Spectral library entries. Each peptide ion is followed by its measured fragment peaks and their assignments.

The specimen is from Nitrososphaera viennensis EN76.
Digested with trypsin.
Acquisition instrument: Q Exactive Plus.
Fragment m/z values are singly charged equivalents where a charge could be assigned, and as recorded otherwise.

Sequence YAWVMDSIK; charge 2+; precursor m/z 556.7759
{86.097, 22} immonium L/I;{87.056, 3};
{89.088, 3};{92.017, 4};
{97.426, 3};{110.071, 4};
{120.081, 8};{129.102, 14} y1-H2O+;
{130.066, 3};{130.086, 5} y1-NH3+;
{130.802, 3};{136.076, 100} immonium Y;
{142.232, 3};{147.113, 13} y1+;
{159.092, 65} immonium W;{175.090, 11};
{185.165, 3};{188.769, 3};
{203.085, 9};{207.112, 53} a2+;
{235.107, 12} b2+;{258.982, 3};
{275.171, 3};{317.129, 3};
{341.676, 3};{343.234, 7};
{347.229, 8} y3+;{411.199, 8};
{419.500, 3};{437.745, 3};
{462.256, 3} y4+;{533.310, 6};
{593.294, 22} y5+;{632.371, 5};
{692.365, 23} y6+;{740.455, 4};
{844.057, 5};{878.437, 28} y7+;
{949.480, 6} y8+;{997.487, 4}
Confidence: high